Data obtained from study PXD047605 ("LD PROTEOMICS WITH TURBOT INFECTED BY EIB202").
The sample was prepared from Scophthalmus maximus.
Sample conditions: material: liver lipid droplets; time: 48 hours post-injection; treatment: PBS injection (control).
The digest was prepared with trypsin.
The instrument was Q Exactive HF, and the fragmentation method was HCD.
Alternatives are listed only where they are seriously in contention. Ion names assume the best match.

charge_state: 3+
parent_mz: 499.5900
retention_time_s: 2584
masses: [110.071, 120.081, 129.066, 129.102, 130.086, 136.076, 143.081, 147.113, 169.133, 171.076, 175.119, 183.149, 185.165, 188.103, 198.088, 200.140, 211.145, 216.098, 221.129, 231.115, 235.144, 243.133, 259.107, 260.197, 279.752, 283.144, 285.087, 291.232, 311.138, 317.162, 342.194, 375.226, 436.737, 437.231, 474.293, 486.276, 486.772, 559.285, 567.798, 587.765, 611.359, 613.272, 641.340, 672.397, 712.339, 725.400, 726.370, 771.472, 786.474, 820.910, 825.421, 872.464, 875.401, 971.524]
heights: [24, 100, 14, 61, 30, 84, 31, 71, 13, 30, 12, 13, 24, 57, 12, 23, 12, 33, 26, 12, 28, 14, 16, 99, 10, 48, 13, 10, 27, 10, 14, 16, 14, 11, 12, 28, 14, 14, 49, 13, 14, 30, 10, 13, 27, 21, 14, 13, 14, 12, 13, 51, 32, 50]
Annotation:
* 147.113 = y1
* 260.197 = y2
* 375.226 = y3
* 474.293 = y4
* 611.359 = y5
* 725.400 = y6
* 872.464 = y7
* 436.737 = y7(2+)
* 971.524 = y8
* 486.276 = y8(2+)
* 567.798 = y9(2+)
* 641.340 = y10(2+)
* 216.098 = b2
* 129.102 = y1-18
* 130.086 = y1-17
* 559.285 = y9-17(2+)
* 198.088 = b2-18
* 188.103 = a2
* 283.144 = int. FY-28
* 311.138 = int. FY
* 110.071 = immonium H
* 120.081 = immonium F
* 136.076 = immonium Y
Proposed peptide: NTFYVFNHVDIK, 99%
PTMs: none; Monoisotopic mass: 1495.7460 Da; Precursor error: +1.5 ppm; Intensity explained: 64%; Bonds covered: 10 of 11; Order taken from the database: N1-T2